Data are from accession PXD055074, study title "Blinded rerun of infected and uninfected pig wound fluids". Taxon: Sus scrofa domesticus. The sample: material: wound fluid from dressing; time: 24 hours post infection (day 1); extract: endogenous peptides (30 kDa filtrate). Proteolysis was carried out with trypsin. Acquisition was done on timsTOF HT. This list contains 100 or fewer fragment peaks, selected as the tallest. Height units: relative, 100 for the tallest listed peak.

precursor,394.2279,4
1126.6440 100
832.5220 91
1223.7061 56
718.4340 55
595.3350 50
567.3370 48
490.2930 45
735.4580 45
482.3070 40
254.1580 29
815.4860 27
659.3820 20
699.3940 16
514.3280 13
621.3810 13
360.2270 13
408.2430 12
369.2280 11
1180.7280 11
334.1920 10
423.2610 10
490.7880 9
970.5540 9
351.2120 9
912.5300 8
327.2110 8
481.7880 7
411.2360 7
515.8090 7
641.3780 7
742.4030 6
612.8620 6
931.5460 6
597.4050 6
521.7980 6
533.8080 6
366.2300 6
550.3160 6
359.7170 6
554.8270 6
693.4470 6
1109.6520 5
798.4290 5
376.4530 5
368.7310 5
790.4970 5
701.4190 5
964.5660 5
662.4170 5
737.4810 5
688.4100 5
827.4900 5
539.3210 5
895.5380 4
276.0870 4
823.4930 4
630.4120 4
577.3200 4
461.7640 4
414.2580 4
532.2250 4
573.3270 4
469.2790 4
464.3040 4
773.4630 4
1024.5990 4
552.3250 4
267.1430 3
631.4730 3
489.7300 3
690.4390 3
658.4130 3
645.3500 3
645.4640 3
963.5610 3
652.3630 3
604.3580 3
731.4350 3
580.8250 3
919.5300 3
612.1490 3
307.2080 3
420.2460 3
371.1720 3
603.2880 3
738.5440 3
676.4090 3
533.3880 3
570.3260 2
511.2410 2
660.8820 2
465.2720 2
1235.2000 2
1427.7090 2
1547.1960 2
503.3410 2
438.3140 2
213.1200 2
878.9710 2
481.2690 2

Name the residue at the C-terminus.
It is arginine (R).

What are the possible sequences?
RPPPFFPPRLPPR (99%)

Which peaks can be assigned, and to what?
b2 at 254.16, b3-NH3 at 334.19, b3 at 351.21, y6-NH3 2+ at 359.72, y3 at 369.23, y7-NH3 2+ at 408.24, y8-NH3 2+ at 481.79, y4 at 482.31, y8 2+ at 490.29, a5 at 567.34, b5-H2O at 577.32, b5 at 595.34, y5-NH3 at 621.38, y11-NH3 2+ at 652.36, y11 2+ at 660.88, y6-NH3 at 718.43, y6 at 735.46, b6 at 742.40, y7-NH3 at 815.49, y7 at 832.52, y9 at 1126.64, y10 at 1223.71